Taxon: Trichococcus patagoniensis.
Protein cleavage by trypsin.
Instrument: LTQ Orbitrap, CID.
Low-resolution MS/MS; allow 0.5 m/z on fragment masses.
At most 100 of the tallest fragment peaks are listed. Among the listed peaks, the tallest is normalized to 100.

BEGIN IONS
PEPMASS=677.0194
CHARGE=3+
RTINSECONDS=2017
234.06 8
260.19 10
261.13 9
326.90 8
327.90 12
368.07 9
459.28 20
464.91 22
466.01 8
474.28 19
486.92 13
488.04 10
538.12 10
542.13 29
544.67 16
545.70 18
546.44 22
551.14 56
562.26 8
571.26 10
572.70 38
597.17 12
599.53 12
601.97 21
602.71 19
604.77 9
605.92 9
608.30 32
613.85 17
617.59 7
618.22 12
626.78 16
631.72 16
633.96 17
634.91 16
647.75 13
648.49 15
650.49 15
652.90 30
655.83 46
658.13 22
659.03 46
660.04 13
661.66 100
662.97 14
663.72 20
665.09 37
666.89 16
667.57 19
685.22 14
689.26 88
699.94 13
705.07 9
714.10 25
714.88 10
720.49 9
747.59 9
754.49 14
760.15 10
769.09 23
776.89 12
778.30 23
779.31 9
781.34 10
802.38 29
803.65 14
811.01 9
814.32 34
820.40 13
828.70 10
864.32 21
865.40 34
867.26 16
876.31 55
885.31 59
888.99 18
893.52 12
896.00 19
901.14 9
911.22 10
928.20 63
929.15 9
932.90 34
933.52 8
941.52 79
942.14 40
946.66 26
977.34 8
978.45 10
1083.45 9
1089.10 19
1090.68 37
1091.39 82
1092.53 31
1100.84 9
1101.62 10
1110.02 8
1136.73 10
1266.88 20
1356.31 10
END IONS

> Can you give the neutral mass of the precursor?
2028.036 Da, calculated as (m/z − 1.00728) × 3.

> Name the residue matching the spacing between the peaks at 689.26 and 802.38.
Between the peaks lies a gap of 113.12, matching leucine or isoleucine (L/I), for which the residue mass is 113.08.

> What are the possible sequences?
M(ox)HTSVLENPDSISQTILK, 99%

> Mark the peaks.
y2 260.19 | y4 474.28 | y6 689.26 | y7 802.38 | y10 1101.62 | y10²⁺ 551.14 | y11²⁺ 608.30 | y17²⁺ 941.52 | b6 685.22 | b7 814.32 | b8 928.20 | b14²⁺ 778.30 | b15²⁺ 828.70 | b16²⁺ 885.31 | b17²⁺ 942.14 | b3-H2O 368.07 | b12-H2O²⁺ 661.66 | b16-H2O²⁺ 876.31 | b8 iso1 929.15

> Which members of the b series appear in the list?
b6, b7, b8, b14, b15, b16 and b17.

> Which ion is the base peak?
Peak at m/z 661.66, assigned b12-H2O²⁺: the first 12 residues (MHTSVLENPDSI), charge 2+ after loss of water.

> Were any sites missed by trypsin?
No site was missed.